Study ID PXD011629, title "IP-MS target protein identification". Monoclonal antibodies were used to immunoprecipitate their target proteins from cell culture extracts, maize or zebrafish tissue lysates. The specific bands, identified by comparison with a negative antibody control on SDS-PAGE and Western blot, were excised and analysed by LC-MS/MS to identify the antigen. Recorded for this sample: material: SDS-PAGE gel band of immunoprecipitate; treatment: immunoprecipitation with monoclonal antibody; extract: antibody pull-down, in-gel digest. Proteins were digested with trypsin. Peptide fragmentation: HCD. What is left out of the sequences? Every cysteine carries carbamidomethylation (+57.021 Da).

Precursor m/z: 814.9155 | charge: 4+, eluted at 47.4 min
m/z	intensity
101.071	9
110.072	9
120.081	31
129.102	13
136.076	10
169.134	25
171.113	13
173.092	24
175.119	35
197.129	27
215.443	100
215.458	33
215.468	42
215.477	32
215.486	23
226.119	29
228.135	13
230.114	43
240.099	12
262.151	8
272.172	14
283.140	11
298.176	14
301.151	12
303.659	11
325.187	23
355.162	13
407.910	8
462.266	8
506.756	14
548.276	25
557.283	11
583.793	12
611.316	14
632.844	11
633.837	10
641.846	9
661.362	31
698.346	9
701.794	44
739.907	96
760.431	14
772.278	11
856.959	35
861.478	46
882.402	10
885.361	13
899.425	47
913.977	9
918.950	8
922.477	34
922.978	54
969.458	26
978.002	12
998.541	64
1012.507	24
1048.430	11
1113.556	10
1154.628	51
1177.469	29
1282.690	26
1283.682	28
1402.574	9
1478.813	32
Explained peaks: immonium Q 101.071, immonium H 110.072, immonium F 120.081, int PV-CO 169.134, a_2 171.113, int TA 173.092, y_1 175.119, int PV 197.129, int NL 228.135, int TQ 230.114, y_2 262.151, int ATQ-H2O 283.140, b_3 298.176, int ATQ 301.151, int PVQ 325.187, y_4 462.266, b_6 611.316, y_12-H2O 2+ 632.844, y_12 2+ 641.846, y_6 661.362, b_7 698.346, y_14 2+ 739.907, y_7 760.431, y_16 2+ 856.959, y_8 861.478, b_9-NH3 882.402, b_9 899.425, y_17 2+ 922.477, y_17 2+ 13C 922.978, y_18-NH3 2+ 978.002, y_9 998.541, b_10 1012.507, b_11 1113.556, y_11 1154.628, y_12 1282.690, y_14 1478.813
Match: TPVANQSSNLTATQMSFPVQGVHTVAQTVSR (almost certain, 99%)
Modified residues: none
Formula: C138H226N42O47S
Calculated monoisotopic mass: 3255.6306 Da
Explained intensity: 61%
Cleavages seen: 18 of 30
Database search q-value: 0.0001
Source protein: AT-rich interactive domain-containing protein 2 (ARID2, Q68CP9)